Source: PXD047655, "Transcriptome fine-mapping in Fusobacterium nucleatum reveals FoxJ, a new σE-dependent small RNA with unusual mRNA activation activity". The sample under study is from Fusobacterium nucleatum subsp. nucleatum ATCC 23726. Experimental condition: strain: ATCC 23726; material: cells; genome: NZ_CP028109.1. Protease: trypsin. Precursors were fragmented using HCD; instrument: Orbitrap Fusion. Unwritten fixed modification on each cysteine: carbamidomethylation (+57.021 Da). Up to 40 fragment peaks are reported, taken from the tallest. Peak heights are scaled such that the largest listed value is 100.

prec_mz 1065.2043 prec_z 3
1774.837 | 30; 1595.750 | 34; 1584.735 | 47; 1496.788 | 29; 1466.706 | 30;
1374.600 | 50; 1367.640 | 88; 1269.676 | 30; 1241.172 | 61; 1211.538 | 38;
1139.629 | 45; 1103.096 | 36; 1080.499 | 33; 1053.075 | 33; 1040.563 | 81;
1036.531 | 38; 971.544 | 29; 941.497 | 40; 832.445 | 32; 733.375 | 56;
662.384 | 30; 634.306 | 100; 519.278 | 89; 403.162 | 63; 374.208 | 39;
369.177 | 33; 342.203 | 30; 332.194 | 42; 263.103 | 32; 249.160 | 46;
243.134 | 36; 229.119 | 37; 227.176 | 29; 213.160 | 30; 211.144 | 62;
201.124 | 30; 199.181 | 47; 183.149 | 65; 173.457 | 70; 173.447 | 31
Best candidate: LLDGIDKGEVVEIDLPIYMNDEYNINAK (very likely)
Mods: none | Bonds covered: 11 of 27 | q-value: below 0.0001 | Protein's organism: Fusobacterium nucleatum | Order taken from the database: G4-E9, E12-D14, P16-I17, N20-I25, N26-K28
Assigned peaks:
1774.837 | 30 ?; 1595.750 | 34 ?; 1584.735 | 47 y_13; 1496.788 | 29 b_14; 1466.706 | 30 ?;
1374.600 | 50 y_11; 1367.640 | 88 ?; 1269.676 | 30 ?; 1241.172 | 61 ?; 1211.538 | 38 y_10;
1139.629 | 45 b_11; 1103.096 | 36 ?; 1080.499 | 33 y_9; 1053.075 | 33 ?; 1040.563 | 81 b_10;
1036.531 | 38 ?; 971.544 | 29 ?; 941.497 | 40 b_9; 832.445 | 32 ?; 733.375 | 56 ?;
662.384 | 30 ?; 634.306 | 100 ?; 519.278 | 89 ?; 403.162 | 63 ?; 374.208 | 39 internal-PIY;
369.177 | 33 ?; 342.203 | 30 b_3; 332.194 | 42 y_3; 263.103 | 32 ?; 249.160 | 46 ?;
243.134 | 36 ?; 229.119 | 37 ?; 227.176 | 29 b_2; 213.160 | 30 ?; 211.144 | 62 ?;
201.124 | 30 y_2-NH3; 199.181 | 47 a_2; 183.149 | 65 ?; 173.457 | 70 ?; 173.447 | 31 ?